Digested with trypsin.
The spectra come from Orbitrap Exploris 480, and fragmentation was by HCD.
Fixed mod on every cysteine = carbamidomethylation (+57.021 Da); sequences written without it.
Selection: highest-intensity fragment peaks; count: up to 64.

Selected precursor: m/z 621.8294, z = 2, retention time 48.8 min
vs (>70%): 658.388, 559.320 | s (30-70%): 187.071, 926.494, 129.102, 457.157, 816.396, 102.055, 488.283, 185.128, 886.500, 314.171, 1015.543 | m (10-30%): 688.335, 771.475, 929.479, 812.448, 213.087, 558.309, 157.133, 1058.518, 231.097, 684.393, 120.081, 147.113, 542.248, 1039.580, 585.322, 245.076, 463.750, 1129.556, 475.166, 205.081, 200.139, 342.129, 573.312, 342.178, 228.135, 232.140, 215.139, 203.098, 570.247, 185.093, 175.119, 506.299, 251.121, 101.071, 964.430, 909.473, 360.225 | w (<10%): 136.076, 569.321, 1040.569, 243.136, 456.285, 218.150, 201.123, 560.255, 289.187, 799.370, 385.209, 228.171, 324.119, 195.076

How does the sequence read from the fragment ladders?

A neutral mass of 1241.644 Da follows from the precursor at m/z 621.8294 with charge 2+.

Here is the y series, read from the C-terminus and starting from water plus a proton (19.018):
y1 175.119: +156.101 = R
y2 232.140: +57.021 = G
y? 573.312: +341.172 = an unread stretch
y? 688.335: +115.023 = D
y? 816.396: +128.061 = Q
y? 929.479: +113.083 = L/I
y? 1058.518: +129.039 = E
y? 1129.556: +71.038 = A
From the end of the y ladder to the whole peptide (MH+): 113.10 = L/I

b ladder, read from the N-terminal end, beginning with a proton (1.007):
b2 185.128: +184.121 = possibly A + L/I (order not shown)
b3 314.171: +129.043 = E

Combined: LAELQD[341.172]GR. These steps give only the mass of each gap. L stands for leucine or isoleucine, which have the same mass.

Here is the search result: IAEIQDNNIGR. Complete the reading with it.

341.172 Da is NNI, whose residues add up to 341.170.
Whole peptide: calculated 1241.636 Da, measured 1241.644.

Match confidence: fairly confident
Identified fragments:
816.396  y7
102.055  imm E
185.128  b2
314.171  b3
688.335  y6
929.479  y8
157.133  a2
1058.518  y9
1129.556  y10
573.312  y5
232.140  y2
175.119  y1
101.071  imm Q
799.370  y7-17